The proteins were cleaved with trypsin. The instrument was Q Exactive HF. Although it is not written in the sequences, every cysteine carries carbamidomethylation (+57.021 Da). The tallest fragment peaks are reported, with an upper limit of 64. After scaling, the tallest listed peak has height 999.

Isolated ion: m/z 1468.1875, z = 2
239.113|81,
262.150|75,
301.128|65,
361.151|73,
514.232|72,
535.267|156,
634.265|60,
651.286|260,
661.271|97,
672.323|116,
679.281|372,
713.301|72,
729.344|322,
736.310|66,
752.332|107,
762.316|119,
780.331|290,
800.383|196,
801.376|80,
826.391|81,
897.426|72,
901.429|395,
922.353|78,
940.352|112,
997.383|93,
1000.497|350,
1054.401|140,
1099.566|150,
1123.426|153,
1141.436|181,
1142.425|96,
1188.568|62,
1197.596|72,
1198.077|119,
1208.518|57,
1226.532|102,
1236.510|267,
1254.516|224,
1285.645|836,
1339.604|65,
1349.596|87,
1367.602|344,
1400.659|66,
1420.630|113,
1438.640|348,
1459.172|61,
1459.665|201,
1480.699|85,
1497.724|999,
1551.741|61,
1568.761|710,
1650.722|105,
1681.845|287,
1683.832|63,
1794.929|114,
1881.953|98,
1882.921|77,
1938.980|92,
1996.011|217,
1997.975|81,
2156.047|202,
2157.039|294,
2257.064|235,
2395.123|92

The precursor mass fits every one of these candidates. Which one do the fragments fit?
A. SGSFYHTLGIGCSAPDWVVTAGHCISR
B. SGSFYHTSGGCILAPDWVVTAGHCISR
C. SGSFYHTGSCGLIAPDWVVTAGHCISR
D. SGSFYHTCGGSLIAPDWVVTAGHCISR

Pick D, SGSFYHTCGGSLIAPDWVVTAGHCISR.

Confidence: near certain
Assigned peaks: 262.150 (y2), 535.267 (y4), 672.323 (y5), 729.344 (y6), 800.383 (y7), 901.429 (y8), 1000.497 (y9), 1099.566 (y10), 1285.645 (y11), 1400.659 (y12), 1497.724 (y13), 1568.761 (y14), 1681.845 (y15), 1794.929 (y16), 1881.953 (y17), 1938.980 (y18), 1996.011 (y19), 2156.047 (y20), 2257.064 (y21), 679.281 (b6), 780.331 (b7), 940.352 (b8), 997.383 (b9), 1054.401 (b10), 1141.436 (b11), 1254.516 (b12), 1367.602 (b13), 1438.640 (b14), 1650.722 (b16), 1480.699 (y13-NH3), 1551.741 (y14-NH3), 1188.568 (y22-H2O++), 361.151 (b4-H2O), 661.271 (b6-H2O), 762.316 (b7-H2O), 922.353 (b8-H2O), 1123.426 (b11-H2O), 1236.510 (b12-H2O), 1349.596 (b13-H2O), 1420.630 (b14-H2O), 651.286 (a6), 752.332 (a7), 1226.532 (a12), 1339.604 (a13), 1459.172 (p-H2O++), 1459.665 (p-NH3++), 239.113 (int. HT), 301.128 (int. YH), 2157.039 (y20 isotope)